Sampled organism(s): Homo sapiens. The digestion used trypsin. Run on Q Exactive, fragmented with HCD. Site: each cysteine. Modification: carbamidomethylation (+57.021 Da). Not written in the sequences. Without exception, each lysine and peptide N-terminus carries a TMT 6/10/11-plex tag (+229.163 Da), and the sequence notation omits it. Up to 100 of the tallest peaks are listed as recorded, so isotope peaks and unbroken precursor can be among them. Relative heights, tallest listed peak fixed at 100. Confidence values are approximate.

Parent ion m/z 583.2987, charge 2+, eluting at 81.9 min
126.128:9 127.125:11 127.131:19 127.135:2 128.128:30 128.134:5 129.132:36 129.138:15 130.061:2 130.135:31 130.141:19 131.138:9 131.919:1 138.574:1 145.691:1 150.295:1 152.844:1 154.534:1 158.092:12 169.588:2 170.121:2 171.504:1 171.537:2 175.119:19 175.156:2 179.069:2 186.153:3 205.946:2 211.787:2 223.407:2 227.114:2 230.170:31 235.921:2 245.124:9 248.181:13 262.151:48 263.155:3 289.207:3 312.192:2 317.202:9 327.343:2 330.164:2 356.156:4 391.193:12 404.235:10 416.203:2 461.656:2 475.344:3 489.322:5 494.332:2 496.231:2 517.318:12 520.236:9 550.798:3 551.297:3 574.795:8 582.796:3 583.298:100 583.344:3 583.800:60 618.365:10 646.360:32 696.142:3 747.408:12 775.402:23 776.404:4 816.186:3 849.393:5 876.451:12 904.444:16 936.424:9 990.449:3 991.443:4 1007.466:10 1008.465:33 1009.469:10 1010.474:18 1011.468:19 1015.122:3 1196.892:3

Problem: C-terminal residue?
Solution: R = arginine.

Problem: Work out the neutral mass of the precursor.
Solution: 1164.583 Da, calculated as (m/z − 1.00728) × 2.

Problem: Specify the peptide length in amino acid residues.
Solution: Residues: 8.

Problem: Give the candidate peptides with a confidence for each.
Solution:
1) SSLEEESR (confidence 0.99)

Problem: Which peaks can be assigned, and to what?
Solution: y1 at 175.119, y2 at 262.151, y3 at 391.193, y4 at 520.236, y7 at 849.393, b1 at 317.202, b2 at 404.235, b3 at 517.318, b4 at 646.360, b5 at 775.402, b6 at 904.444, y1-NH3 at 158.092, y2-NH3 at 245.124, a1 at 289.207, a3 at 489.322, a4 at 618.365, a5 at 747.408, a6 at 876.451, prec++ at 583.298, SLE internal at 330.164, cleaved tag at 230.170, tag reporter at 126.128, tag reporter at 127.125, tag reporter at 127.131, tag reporter at 127.135, tag reporter at 128.128, tag reporter at 128.134, tag reporter at 129.132, tag reporter at 129.138, tag reporter at 130.135, tag reporter at 130.141, tag reporter at 131.138, y2 13C at 263.155, prec++ 13C at 583.800, b5 13C at 776.404

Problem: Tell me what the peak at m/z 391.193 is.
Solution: m/z 391.193 represents y3, namely the last 3 residues (ESR), charge 1+.

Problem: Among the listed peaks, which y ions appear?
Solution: y1, y2, y3, y4 and y7.

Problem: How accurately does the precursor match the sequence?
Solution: Since the calculated m/z is 583.2985, the error works out to +0.3 ppm.